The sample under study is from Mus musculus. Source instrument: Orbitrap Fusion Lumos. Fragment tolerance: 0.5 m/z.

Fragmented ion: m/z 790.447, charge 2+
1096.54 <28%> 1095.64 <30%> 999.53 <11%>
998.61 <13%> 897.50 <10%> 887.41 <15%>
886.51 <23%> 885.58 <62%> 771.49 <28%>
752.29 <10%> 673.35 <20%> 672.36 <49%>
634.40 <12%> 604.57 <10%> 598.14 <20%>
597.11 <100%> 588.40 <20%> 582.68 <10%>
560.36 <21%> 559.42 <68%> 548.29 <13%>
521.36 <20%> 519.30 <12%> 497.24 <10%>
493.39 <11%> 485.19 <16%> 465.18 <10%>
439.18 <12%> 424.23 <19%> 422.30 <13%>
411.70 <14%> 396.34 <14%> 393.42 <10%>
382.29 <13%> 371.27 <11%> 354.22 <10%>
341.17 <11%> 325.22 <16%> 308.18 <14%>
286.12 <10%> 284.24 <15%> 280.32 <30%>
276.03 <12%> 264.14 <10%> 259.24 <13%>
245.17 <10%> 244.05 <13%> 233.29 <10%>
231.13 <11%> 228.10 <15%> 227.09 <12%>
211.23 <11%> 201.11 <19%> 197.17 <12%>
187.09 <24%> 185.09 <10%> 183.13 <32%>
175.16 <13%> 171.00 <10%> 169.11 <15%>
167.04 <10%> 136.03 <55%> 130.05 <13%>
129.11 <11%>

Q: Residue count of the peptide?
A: Peptide length = 14 residues.

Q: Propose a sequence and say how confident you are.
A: {"[Ammonia-loss]-QIYPPINVLPSLSR": "99%"}

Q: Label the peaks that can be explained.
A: y11²⁺ at 597.11, y5 at 559.42, y8 at 885.58, imm. Y at 136.03, y6 at 672.36, y10 at 1095.64, y7 at 771.49, y8 M+1 at 886.51, y5 M+1 at 560.36, y6 M+1 at 673.35, b4 at 485.19, y9 at 998.61, y10²⁺ at 548.29, y1 at 175.16, a2 at 197.17, y9 M+1 at 999.53

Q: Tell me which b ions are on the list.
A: b4.